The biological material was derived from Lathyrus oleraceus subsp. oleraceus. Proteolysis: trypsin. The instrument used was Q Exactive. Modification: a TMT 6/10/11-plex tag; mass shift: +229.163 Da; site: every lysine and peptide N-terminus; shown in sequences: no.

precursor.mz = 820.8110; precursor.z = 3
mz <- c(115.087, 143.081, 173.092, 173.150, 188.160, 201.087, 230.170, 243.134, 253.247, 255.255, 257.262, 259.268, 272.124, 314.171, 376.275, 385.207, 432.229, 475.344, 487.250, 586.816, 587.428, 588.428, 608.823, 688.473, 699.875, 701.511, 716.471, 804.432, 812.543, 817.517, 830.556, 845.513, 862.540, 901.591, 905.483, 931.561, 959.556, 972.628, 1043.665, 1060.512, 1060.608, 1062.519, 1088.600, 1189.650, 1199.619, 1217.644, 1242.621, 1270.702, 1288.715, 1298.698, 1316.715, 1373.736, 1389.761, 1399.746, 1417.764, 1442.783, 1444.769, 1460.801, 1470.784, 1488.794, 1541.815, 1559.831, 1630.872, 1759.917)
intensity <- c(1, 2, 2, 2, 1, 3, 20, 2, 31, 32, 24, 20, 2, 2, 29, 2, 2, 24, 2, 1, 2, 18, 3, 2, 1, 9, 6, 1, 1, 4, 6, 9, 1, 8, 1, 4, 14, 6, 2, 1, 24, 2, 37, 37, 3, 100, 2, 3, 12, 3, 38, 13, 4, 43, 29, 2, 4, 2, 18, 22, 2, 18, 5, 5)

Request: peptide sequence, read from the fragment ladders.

Neutral mass 2459.411 Da (precursor m/z 820.8110, 3+).

y series, read from the C-terminus, starting from water plus a proton (19.018):
y1 376.275: +357.257 = K(+229.16)
y2 475.344: +99.069 = V
y3 588.428: +113.084 = L/I
y4 701.511: +113.083 = L/I
y5 830.556: +129.045 = E
y6 901.591: +71.035 = A
y7 972.628: +71.037 = A
y8 1043.665: +71.037 = A
Subtracting the last y ion from MH+: 1416.75 = an unread stretch

b ladder, starting at 1.007 for a proton, read from the N-terminus:
b1 587.428: +586.421 = K(+229.16) with the terminal +229.16
b2 716.471: +129.043 = E
b3 845.513: +129.042 = E
b4 959.556: +114.043 = N
b5 1088.600: +129.044 = E
b6 1217.644: +129.044 = E
b7 1316.715: +99.071 = V
b8 1417.764: +101.049 = T
b9 1488.794: +71.030 = A
b10 1559.831: +71.037 = A
b11 1630.872: +71.041 = A
b12 1759.917: +129.045 = E

The matching sequence is KEENEEVTAAAELLVK, which has a calculated mass of 2459.409 Da. The masses do not tell L from I, so that choice is not read from the ladders.

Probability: 0.99
Matched peaks:
mz,ion
376.275,y1 +K
475.344,y2 +V
588.428,y3 +L
701.511,y4 +L
830.556,y5 +E
901.591,y6 +A
972.628,y7 +A
1043.665,y8 +A
587.428,b1 +K
716.471,b2 +E
845.513,b3 +E
959.556,b4 +N
1088.600,b5 +E
1217.644,b6 +E
1316.715,b7 +V
1417.764,b8 +T
1488.794,b9 +A
1559.831,b10 +A
1630.872,b11 +A
1759.917,b12 +E
812.543,y5-18
1298.698,b7-18
1399.746,b8-18
1470.784,b9-18
1541.815,b10-18
688.473,a2
817.517,a3
931.561,a4
1060.608,a5
1189.650,a6
1288.715,a7
1389.761,a8
1460.801,a9
115.087,AA-28 internal
143.081,AA internal
173.092,TA internal
201.087,AE internal
243.134,EL internal
272.124,AAE internal
314.171,AEL internal
385.207,AAEL internal
230.170,intact tag